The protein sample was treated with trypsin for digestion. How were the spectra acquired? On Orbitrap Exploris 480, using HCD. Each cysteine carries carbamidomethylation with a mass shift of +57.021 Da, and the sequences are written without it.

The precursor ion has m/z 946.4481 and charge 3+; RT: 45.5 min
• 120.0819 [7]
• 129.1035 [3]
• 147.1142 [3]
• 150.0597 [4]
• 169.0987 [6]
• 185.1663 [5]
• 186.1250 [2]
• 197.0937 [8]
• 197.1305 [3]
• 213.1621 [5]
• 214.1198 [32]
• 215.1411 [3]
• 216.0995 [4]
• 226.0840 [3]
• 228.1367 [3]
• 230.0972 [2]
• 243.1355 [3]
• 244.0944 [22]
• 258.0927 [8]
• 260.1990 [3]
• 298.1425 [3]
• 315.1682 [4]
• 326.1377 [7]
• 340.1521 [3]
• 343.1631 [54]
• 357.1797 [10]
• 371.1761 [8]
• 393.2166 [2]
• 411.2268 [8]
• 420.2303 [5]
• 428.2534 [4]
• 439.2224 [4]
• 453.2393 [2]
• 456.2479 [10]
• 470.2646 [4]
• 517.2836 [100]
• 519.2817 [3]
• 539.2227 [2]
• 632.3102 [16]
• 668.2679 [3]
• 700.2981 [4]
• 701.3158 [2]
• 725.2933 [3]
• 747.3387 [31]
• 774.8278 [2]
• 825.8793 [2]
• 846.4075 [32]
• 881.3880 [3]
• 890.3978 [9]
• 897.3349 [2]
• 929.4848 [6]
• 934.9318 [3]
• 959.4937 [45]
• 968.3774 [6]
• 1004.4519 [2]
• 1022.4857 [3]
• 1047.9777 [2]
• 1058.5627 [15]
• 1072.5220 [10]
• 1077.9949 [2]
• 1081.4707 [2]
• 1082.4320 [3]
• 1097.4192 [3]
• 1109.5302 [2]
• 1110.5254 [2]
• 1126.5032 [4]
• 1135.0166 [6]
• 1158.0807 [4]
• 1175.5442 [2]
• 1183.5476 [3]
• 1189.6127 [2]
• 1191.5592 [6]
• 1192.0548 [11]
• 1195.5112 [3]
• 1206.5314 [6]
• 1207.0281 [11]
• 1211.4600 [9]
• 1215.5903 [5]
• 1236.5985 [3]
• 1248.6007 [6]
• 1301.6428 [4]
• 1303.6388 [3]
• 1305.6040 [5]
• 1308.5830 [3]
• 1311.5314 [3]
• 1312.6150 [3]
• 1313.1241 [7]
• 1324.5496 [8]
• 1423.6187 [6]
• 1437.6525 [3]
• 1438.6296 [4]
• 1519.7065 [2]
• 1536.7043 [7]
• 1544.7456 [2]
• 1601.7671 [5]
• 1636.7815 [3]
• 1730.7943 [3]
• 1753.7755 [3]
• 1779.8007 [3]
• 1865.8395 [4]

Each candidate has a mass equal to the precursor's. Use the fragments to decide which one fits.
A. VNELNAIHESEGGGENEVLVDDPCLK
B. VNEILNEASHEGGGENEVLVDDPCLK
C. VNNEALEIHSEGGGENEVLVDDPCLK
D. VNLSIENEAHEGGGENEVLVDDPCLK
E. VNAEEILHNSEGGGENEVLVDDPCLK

VNEILNEASHEGGGENEVLVDDPCLK (B). Series b and y, matched ions: 23 for A, 25 for B, 20 for C, 20 for D and 20 for E.

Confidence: 99%
Ions assigned: y1-18 at 129.10 | y1 at 147.11 | VL-28 internal at 185.17 | a2 at 186.13 | b2-17 at 197.09 | VL internal at 213.16 | b2 at 214.12 | EI-28 internal at 215.14 | NE-28 internal at 216.10 | NE-18 internal at 226.08 | LN internal at 228.14 | PC-28 internal at 230.10 | EI internal at 243.14 | NE internal at 244.09 | PC internal at 258.09 | y2 at 260.20 | a3 at 315.17 | b3-17 at 326.14 | b3 at 343.16 | NEI internal at 357.18 | PCL internal at 371.18 | y3 at 420.23 | a4 at 428.25 | b4-17 at 439.22 | b4 at 456.25 | NEIL internal at 470.26 | y4 at 517.28 | y5 at 632.31 | y6 at 747.34 | b16^2+ at 825.88 | y7 at 846.41 | b17-18^2+ at 881.39 | b17^2+ at 890.40 | y8 at 959.49 | y19-18^2+ at 1004.45 | y9 at 1058.56 | y20^2+ at 1077.99 | y21-17^2+ at 1126.50 | y21^2+ at 1135.02 | y22^2+ at 1191.56 | y22^2+ isotope at 1192.05 | b11 at 1236.60 | y11 at 1301.64 | y24^2+ at 1312.62 | y24^2+ isotope at 1313.12 | b15 at 1536.70 | y14 at 1544.75 | y15 at 1601.77 | y16 at 1730.79 | b17 at 1779.80